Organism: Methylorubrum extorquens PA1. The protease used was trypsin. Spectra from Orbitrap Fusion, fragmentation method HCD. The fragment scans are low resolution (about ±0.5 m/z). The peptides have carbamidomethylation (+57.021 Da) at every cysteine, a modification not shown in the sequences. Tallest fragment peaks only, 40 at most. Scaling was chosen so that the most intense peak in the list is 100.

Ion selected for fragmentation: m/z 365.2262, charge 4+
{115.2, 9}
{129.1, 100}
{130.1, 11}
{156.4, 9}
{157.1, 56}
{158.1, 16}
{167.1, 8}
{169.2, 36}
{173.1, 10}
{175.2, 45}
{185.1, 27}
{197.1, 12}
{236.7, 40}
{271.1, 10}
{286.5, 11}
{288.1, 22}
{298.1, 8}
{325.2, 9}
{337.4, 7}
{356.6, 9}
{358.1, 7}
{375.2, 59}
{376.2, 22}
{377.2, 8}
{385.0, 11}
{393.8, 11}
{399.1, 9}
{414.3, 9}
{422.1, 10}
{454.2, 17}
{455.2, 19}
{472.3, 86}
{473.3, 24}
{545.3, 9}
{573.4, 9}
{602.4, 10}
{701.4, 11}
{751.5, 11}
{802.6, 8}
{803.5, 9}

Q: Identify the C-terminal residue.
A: Residue: arginine (R).

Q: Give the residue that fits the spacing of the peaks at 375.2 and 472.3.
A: Difference 97.1, in line with proline (P) (residue mass 97.1).

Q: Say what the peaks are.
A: y1 +R at 175.2, y2 +L at 288.1, y3 +S at 375.2, y4 +P at 472.3, y4^2 at 236.7, b2 +AL at 185.1, b4 +KT at 414.3, b7^2 +FKP at 393.8, y2-17 at 271.1, y3-17 at 358.1, b2-18 at 167.1, y5 or y10^2 at 573.4, y3 iso1 at 376.2, y4 iso1 at 473.3

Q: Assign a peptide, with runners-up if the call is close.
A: ALKTFKPVTPSLR
Probability correct: 0.99
Could also be: none

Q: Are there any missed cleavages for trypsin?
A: Yes: after K3 (1 in all).